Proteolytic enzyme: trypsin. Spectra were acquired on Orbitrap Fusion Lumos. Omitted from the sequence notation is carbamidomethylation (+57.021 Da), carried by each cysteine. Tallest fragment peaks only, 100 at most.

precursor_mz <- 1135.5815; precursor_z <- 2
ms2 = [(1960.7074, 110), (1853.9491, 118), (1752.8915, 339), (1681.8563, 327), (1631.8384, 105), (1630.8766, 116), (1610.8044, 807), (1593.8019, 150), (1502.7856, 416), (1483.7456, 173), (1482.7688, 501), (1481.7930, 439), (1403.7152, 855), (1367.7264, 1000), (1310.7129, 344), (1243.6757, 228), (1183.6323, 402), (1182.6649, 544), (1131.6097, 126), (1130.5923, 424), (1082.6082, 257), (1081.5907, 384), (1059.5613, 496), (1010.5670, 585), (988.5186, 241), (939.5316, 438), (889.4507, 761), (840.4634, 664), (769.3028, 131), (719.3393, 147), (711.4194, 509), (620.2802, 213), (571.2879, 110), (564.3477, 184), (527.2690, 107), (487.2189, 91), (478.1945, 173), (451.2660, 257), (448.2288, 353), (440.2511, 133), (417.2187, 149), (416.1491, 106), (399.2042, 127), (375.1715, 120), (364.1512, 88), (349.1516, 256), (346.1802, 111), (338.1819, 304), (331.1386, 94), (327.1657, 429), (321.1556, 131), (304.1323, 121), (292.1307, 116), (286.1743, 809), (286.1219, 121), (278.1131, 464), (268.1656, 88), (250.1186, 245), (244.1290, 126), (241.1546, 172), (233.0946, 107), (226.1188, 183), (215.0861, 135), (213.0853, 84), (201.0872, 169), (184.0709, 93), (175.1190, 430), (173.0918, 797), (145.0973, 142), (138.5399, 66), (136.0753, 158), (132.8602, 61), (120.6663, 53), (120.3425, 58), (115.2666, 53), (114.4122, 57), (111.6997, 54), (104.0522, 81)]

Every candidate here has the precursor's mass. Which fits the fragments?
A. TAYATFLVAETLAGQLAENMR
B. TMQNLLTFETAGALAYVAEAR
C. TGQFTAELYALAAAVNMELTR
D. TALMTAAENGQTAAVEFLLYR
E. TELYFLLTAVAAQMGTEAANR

Choice D (TALMTAAENGQTAAVEFLLYR).

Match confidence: 99%
Labelled peaks: immonium M (104.0522), immonium Y (136.0753), a2 (145.0973), b2 (173.0918), y1 (175.1190), internal AE (201.0872), internal MT-H2O (215.0861), internal TAA-H2O (226.1188), internal MT (233.0946), internal TAA (244.1290), b3-H2O (268.1656), internal MTA-H2O (286.1219), b3 (286.1743), internal MTA (304.1323), y2-NH3 (321.1556), y2 (338.1819), internal LMT (346.1802), internal MTAA (375.1715), b4-H2O (399.2042), b4 (417.2187), y3 (451.2660), y4 (564.3477), b6-H2O (571.2879), y5 (711.4194), y6 (840.4634), y7 (939.5316), y8 (1010.5670), y9 (1081.5907), y10 (1182.6649), y11 (1310.7129), y12 (1367.7264), y13 (1481.7930), y14-NH3 (1593.8019), y14 (1610.8044), y15 (1681.8563), y16 (1752.8915), y17 (1853.9491)